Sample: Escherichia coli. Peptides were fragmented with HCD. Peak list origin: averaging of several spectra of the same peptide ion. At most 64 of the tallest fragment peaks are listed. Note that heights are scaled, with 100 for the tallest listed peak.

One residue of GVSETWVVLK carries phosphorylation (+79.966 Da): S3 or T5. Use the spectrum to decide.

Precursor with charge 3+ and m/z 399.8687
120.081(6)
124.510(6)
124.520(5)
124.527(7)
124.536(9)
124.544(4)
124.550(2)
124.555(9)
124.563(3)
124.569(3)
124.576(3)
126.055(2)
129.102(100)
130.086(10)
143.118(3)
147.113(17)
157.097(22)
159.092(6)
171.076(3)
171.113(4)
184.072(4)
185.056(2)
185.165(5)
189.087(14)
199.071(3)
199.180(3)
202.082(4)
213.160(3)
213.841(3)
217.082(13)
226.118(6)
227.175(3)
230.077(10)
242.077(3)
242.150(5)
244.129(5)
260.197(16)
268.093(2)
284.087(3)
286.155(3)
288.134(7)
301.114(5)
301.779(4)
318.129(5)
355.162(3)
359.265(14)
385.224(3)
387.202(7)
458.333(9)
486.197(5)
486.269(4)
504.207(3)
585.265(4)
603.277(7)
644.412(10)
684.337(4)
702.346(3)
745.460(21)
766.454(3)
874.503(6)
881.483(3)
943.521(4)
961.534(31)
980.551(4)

Position of the modification: S3. Written out: GVS[+79.9663]ETWVVLK. y6 at 745.460 and y7 at 874.503 can be explained by S3 but not by T5.

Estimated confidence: highly likely
Close rivals: GVSET[+79.9663]WVVLK (less likely)
Peaks accounted for (first sequence): y1 (147.113), y2 (260.197), y3 (359.265), y4 (458.333), y5 (644.412), y6 (745.460), y7 (874.503), b2 (157.097), y1-17 (130.086), y8-98 (943.521), b3-98 (226.118), b4-98 (355.162), a2 (129.102), int(VL-28) (185.165), int(VL) (213.160), int(WV) (286.155), int(TW) (288.134), int(WVV) (385.224), int(TWV) (387.202), int(TWVV) (486.269), imm(W) (159.092)